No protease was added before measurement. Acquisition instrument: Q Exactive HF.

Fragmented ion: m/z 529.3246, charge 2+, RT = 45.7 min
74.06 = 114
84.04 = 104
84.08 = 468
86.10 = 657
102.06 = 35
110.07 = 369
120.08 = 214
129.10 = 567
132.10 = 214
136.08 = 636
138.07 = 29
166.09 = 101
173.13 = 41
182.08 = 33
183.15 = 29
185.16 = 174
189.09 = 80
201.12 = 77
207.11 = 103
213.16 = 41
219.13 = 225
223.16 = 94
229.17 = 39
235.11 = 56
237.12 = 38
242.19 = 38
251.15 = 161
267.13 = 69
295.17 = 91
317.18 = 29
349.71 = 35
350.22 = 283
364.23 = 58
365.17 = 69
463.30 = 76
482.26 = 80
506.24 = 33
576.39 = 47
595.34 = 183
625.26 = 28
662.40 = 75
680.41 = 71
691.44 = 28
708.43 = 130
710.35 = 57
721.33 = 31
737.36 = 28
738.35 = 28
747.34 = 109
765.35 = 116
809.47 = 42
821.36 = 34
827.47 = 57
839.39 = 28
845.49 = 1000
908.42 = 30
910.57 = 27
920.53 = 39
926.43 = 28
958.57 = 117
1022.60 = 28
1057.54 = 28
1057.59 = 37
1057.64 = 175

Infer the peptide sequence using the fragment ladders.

The precursor ion at m/z 529.3246 carries charge 2+, so its neutral mass is 1056.635 Da.

y series, reading in from the C-terminus, initial value water plus a proton (19.018):
y1 166.09: +147.07 = F
y2 267.13: +101.04 = T
y4 482.26: +215.13 = perhaps K + S (order unknown)
y5 595.34: +113.08 = L/I
y6 708.43: +113.09 = L/I
y7 845.49: +137.06 = H
y8 958.57: +113.08 = L/I
Subtracting the last y ion from MH+: 99.07 = V

Reading from the N-terminal end, the b series starts at a proton (1.007):
b2 213.16: +212.15 = perhaps L/I + V (order unknown)
b3 350.22: +137.06 = H
b4 463.30: +113.08 = L/I
b5 576.39: +113.09 = L/I

What the steps support is VLHLL<gap 215.13>TF; they leave the rest open. L is written for L/I.

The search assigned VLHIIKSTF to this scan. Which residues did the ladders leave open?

- KS: calculated 215.127, observed 215.13
Calculated mass 1056.633 Da; observed 1056.635 Da.

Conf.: confident
What each peak is: 74.06 = T immonium, 84.08 = K-NH3 immonium, 86.10 = L/I immonium, 110.07 = H immonium, 120.08 = F immonium, 166.09 = y1, 185.16 = a2, 189.09 = internal ST, 213.16 = b2, 223.16 = internal LH-CO, 242.19 = internal IK, 251.15 = internal LH, 267.13 = y2, 317.18 = internal KST, 350.22 = b3, 364.23 = internal LHI, 463.30 = b4, 482.26 = y4, 576.39 = b5, 595.34 = y5, 708.43 = y6, 827.47 = y7-H2O, 845.49 = y7, 958.57 = y8, 1057.64 = prec